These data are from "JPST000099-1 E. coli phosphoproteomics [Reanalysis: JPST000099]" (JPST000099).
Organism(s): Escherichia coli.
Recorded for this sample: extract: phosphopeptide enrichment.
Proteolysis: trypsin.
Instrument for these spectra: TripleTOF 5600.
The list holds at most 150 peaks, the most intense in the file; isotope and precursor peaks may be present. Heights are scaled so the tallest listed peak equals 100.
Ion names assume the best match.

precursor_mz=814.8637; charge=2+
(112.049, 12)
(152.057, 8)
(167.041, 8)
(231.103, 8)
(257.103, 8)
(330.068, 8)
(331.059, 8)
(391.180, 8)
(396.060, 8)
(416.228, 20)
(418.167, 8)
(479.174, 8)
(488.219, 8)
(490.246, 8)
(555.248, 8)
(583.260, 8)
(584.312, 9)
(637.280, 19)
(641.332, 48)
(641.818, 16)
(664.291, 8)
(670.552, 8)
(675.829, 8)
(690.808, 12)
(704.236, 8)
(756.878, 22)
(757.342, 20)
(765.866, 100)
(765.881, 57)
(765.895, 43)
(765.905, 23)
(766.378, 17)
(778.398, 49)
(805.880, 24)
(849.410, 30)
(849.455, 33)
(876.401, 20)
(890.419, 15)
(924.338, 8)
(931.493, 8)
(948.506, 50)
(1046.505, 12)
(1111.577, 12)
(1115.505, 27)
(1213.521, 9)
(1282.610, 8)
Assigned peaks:
- y4, 416.228
- b5, 583.260
- y6-H3PO4, 584.312
- y7-H3PO4, 641.332
- y13-H3PO4^2, 641.818
- y6-H2O, 664.291
- y13^2, 690.808
- prec-H3PO4^2, 765.881
- prec-H3PO4^2 isotope, 766.378
- y8-H3PO4, 778.398
- prec-H2O^2, 805.880
- b8, 890.419
- y10-H3PO4, 948.506
- b10, 1046.505
- y11-H3PO4, 1111.577
- b11-H3PO4, 1115.505
- b11, 1213.521
- y13-H3PO4, 1282.610
Best hit: FTNGYVAHGVS[Phospho]GPSR [very likely, 95%]
PTMs: phosphorylation on S11 | Molecular formula: C68H102N21O24P | Calculated monoisotopic mass: 1627.7144 Da | Error: -1.0 ppm | Matched intensity: 46% | Backbone bonds with an ion: 5 of 14 | Source protein: Uncharacterized sulfatase YdeN (ydeN, P77318) | Protein positions: 122-136 | Organism: Escherichia coli | Measured neutral mass: 1627.713 Da | Order taken from the database: F1-T2, N3-Y5, V6-H8, G9-V10, G12-R15